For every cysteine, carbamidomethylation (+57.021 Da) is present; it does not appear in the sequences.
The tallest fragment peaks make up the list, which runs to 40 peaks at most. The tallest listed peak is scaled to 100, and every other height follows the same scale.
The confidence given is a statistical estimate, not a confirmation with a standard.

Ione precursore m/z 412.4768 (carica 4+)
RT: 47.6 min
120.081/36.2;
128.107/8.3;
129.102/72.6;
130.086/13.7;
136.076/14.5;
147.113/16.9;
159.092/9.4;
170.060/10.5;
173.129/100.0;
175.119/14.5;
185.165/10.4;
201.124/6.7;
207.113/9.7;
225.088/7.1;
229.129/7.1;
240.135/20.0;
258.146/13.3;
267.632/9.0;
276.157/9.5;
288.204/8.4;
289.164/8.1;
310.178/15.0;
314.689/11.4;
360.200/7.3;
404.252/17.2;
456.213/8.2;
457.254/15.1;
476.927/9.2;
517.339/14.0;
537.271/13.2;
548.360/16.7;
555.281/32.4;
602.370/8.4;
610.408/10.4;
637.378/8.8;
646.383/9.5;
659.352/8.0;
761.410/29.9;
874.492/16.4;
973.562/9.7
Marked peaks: 147.113 = y1 +K; 276.157 = y2 +E; 404.252 = y3 +K; 517.339 = y4 +L; 646.383 = y5 +E; 761.410 = y6 +D; 874.492 = y7 +I; 973.562 = y8 +V; 201.124 = b2 +SI; 129.102 = y1-H2O; 130.086 = y1-NH3; 258.146 = y2-H2O; 314.689 = y5-H2O++; 173.129 = a2
Sequences that fit:
1. SIESEKVIDELKEK - 99%
Chemical formula: C71H123N17O27
Mass error: +0.4 ppm
Intensity explained: 51%
Cleavages seen: 9 of 13
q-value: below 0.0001
Species: Pisum sativum
Measured neutral mass: 1645.878 Da
Order not shown by the fragments: S1-I2, E3-K6

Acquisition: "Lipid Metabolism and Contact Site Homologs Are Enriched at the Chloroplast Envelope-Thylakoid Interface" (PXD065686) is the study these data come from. In terms of species, the sample is from Lathyrus oleraceus. Sample conditions: material: chloroplast membrane fraction; extract: sucrose gradient membrane fraction, in-gel tryptic digest. Proteins were digested with trypsin. What were the spectra measured on? Orbitrap Eclipse.